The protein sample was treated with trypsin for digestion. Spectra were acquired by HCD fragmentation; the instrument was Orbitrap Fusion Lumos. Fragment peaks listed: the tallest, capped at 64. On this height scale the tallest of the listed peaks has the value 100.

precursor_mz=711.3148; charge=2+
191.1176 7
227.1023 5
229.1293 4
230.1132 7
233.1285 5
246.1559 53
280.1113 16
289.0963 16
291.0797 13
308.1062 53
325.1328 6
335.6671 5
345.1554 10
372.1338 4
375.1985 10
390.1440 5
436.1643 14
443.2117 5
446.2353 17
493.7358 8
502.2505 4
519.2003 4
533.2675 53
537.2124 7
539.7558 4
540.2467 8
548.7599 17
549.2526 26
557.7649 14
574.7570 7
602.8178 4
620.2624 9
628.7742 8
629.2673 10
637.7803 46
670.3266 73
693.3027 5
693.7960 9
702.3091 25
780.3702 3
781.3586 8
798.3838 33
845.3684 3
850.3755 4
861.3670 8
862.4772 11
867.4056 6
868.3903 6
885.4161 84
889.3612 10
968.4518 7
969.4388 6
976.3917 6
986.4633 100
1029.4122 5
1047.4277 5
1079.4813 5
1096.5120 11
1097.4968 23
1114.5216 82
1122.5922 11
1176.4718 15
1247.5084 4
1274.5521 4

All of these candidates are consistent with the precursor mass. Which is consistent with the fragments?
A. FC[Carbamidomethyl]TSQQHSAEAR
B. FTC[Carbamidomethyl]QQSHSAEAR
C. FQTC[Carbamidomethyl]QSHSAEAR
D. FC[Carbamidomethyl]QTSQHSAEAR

Best fit: D

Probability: 99%
Assignments: y2-NH3 at 229.1293, int. QT at 230.1132, y2 at 246.1559, a2 at 280.1113, int. C[Carbamidomethyl]Q at 289.0963, b2 at 308.1062, y6 2+ at 335.6671, int. C[Carbamidomethyl]QT-H2O at 372.1338, y3 at 375.1985, int. C[Carbamidomethyl]QT at 390.1440, b3 at 436.1643, y8 2+ at 443.2117, y4 at 446.2353, y9 2+ at 493.7358, b4-H2O at 519.2003, y5 at 533.2675, b4 at 537.2124, y10-H2O 2+ at 548.7599, y10-NH3 2+ at 549.2526, y10 2+ at 557.7649, y11-H2O 2+ at 628.7742, y11-NH3 2+ at 629.2673, y11 2+ at 637.7803, y6 at 670.3266, prec-H2O 2+ at 702.3091, y7-H2O at 780.3702, y7-NH3 at 781.3586, y7 at 798.3838, a7 at 861.3670, y8-H2O at 867.4056, y8-NH3 at 868.3903, y8 at 885.4161, b7 at 889.3612, y9-H2O at 968.4518, y9-NH3 at 969.4388, b8 at 976.3917, y9 at 986.4633, b9-H2O at 1029.4122, b9 at 1047.4277, y10-H2O at 1096.5120, y10-NH3 at 1097.4968, y10 at 1114.5216, b10 at 1176.4718, b11 at 1247.5084, y11 at 1274.5521